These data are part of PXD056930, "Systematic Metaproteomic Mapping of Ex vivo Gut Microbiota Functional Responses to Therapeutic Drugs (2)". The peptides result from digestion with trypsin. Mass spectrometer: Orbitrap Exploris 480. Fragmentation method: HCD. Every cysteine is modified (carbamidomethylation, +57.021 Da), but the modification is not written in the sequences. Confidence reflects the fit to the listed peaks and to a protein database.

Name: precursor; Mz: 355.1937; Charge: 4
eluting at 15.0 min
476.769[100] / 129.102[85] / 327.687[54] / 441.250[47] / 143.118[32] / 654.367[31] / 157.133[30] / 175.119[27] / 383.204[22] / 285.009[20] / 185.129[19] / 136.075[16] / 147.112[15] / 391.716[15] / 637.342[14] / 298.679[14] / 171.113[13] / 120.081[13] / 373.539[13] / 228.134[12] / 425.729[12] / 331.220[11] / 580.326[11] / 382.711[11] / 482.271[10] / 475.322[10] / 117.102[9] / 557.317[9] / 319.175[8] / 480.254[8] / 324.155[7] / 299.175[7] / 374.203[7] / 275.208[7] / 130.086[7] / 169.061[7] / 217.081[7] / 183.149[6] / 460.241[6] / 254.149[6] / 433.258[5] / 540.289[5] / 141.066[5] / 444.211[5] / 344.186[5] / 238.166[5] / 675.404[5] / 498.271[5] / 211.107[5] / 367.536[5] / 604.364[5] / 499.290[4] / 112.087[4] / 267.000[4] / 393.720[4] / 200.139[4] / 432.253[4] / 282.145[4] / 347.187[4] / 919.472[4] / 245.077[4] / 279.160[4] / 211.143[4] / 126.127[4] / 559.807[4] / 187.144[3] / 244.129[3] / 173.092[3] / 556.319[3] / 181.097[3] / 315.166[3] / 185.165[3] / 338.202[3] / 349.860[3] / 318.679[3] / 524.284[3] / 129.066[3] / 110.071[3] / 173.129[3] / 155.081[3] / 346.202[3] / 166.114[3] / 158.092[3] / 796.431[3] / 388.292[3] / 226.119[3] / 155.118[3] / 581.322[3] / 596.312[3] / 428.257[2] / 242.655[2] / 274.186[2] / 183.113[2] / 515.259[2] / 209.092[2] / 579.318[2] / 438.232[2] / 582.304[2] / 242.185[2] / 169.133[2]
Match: EGLAKDEAESLKK (confidence 90%)
PTMs: none
Theoretical neutral mass: 1416.7460 Da
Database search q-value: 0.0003
Order not fixed by the main ion series: E1-L3, D6-E7
Fragment assignments: {"y1-H2O": 129.10, "y1-NH3": 130.09, "y1": 147.11, "b2-H2O": 169.06, "y4++": 238.17, "y2": 275.21, "b3-H2O": 282.15, "y6++": 338.20, "y9+++": 349.86, "y10+++": 373.54, "y3": 388.29, "y7-H2O++": 393.72, "y8++": 460.24, "y4": 475.32, "b5": 499.29, "y9++": 524.28, "y10++": 559.81, "y5": 604.36, "y6": 675.40, "y8": 919.47}